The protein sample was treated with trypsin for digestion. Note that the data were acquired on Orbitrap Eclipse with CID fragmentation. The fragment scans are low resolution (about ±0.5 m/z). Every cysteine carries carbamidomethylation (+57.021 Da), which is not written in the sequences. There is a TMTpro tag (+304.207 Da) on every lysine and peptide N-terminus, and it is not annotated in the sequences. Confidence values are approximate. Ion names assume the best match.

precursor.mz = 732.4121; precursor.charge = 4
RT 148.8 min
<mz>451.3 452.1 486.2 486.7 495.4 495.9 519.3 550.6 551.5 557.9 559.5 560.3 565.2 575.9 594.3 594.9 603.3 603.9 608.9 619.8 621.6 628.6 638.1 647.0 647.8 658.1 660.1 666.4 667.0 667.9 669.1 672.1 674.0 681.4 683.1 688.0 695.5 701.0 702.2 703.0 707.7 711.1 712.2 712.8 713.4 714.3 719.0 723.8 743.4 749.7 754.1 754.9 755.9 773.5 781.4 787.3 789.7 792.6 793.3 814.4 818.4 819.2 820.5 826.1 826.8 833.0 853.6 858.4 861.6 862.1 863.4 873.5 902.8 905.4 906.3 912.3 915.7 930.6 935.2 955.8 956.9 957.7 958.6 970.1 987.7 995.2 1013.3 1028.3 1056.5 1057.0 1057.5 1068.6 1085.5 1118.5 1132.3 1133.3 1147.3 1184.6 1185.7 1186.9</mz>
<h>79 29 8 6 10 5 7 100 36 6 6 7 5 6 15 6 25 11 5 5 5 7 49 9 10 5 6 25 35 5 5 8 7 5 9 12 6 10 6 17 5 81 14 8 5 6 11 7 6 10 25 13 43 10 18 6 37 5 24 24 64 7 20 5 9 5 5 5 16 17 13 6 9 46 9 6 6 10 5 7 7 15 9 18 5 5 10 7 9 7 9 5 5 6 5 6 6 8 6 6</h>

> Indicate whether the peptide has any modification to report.
None to report.

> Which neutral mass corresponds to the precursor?
2925.619 Da, found by subtracting 1.00728 from the m/z and multiplying the difference by 4.

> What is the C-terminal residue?
Lysine [K].

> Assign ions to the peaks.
[(451.3, "y1+"), (452.1, "y1+ 13C"), (550.6, "y2+"), (551.5, "y2+ 13C"), (603.3, "b3+"), (666.4, "b11-H2O++"), (711.1, "b12++"), (754.1, "y10++"), (773.5, "b5+"), (789.7, "y11++"), (792.6, "y4+"), (818.4, "y12++"), (861.6, "y13++"), (905.4, "y14++"), (1013.3, "y16++"), (1118.5, "b8+")]

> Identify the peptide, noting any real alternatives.
1) QLGVAESESSGAPIDLLYELVK 0.99